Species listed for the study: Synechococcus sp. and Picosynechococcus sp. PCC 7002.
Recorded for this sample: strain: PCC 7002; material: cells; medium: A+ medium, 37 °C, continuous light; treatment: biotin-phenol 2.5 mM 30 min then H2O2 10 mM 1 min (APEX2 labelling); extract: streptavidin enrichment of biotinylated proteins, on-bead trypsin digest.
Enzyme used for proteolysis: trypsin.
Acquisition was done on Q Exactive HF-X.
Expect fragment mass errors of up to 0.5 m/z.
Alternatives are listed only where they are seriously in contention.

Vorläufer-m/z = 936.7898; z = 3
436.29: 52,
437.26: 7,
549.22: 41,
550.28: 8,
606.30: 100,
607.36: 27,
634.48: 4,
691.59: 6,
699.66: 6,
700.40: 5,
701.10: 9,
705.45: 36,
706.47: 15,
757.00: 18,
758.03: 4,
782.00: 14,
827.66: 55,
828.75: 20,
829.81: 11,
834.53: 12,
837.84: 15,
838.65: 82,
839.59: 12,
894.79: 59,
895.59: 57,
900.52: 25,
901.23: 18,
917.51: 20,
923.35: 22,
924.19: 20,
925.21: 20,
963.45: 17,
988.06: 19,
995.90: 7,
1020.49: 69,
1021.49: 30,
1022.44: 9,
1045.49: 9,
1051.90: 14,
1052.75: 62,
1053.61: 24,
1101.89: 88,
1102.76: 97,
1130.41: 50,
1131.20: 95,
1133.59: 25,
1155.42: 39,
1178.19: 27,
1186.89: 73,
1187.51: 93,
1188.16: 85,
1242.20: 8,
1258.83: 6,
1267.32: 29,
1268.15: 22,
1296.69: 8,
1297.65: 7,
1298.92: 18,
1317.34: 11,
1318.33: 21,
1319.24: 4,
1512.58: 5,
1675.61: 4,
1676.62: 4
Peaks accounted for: 436.29 [y(3)]; 437.26 [y(3)+i]; 549.22 [y(4)]; 550.28 [y(4)+i]; 606.30 [y(5)]; 607.36 [y(5)+i]; 691.59 [b(13)-18(2+)]; 700.40 [b(13)(2+)]; 705.45 [y(6) or y(12)(2+)]; 757.00 [b(14)(2+)]; 827.66 [y(14)(2+)]; 834.53 [y(7)]; 838.65 [b(15)(2+)]; 894.79 [b(16)(2+)]; 923.35 [b(17)(2+)]; 963.45 [y(8)]; 988.06 [b(18)(2+)]; 1020.49 [y(9)]; 1021.49 [y(9)+i]; 1052.75 [b(19)(2+)]; 1101.89 [b(20)(2+)]; 1130.41 [b(21)(2+)]; 1133.59 [y(10)]; 1155.42 [b(11)]; 1178.19 [b(22)-18(2+)]; 1187.51 [b(22)(2+)]; 1242.20 [y(22)(2+)]; 1267.32 [b(23)(2+)]; 1296.69 [y(11)]; 1297.65 [y(11)+i]; 1298.92 [y(23)(2+)]; 1512.58 [b(14)]; 1675.61 [b(15)]; 1676.62 [b(15)+i]
Putative IDs:
1) IVIGEGERDDAPM[+15.9949]LYIGEEVGIC[+57.0215]TR | 0.99
Modified residues: oxidation on M13 and carbamidomethylation on C23
Elemental formula: C119H194N32O42S2
Calculated monoisotopic mass: 2807.3470 Da
Protein match: D-fructose 1,6-bisphosphatase class 2/sedoheptulose 1,7-bisphosphatase (SYNPCC7002_A1301, B1XLK5)
Protein positions: 53-77
Residues the ladder does not order: I1-V2, G4-A11, P12-M13, T24-R25